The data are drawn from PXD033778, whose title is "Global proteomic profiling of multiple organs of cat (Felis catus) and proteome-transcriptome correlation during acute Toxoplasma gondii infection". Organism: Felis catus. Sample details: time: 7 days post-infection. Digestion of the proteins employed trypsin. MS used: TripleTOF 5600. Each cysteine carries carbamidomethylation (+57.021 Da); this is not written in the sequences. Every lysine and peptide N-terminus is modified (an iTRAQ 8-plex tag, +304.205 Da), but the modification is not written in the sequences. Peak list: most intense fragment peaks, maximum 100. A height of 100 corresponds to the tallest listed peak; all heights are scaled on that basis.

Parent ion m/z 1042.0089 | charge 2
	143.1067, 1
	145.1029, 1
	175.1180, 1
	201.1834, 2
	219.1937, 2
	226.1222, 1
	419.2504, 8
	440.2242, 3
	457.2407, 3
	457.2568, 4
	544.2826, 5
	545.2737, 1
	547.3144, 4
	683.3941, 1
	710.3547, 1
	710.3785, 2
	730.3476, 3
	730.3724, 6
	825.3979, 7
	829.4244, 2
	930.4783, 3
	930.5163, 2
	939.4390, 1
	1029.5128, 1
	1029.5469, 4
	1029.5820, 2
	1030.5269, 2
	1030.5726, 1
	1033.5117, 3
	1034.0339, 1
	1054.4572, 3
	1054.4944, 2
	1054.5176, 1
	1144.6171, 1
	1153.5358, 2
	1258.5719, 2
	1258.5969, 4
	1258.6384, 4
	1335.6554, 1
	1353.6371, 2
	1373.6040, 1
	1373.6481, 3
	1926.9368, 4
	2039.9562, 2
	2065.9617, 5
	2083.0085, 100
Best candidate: NQYDNDVTVWSPQGR
Match probability: 99%
Could also be: n/a
Modifications: only the fixed ones; Precursor error: -2.0 ppm; Share of listed intensity explained: 78%; From protein: Proteasome subunit alpha type-1 (PSMA1, A0ABI7YPY2); Protein positions: 60-74; Organism: Felis catus; Neutral mass: 2082.003 Da; Order not fixed by the main ion series: P12-G14
Ions assigned:
mz,ion
175.12,y1
457.26,y4
544.28,y5
730.37,y6
829.42,y7
930.48,y8
1029.55,y9
1258.60,y11
1373.65,y12
419.25,b1
547.31,b2
710.38,b3
825.40,b4
939.44,b5
1054.46,b6
1153.54,b7
1353.64,b9
440.22,y4-NH3
1335.66,b9-H2O
1033.51,prec-NH3(2+)
2083.01,prec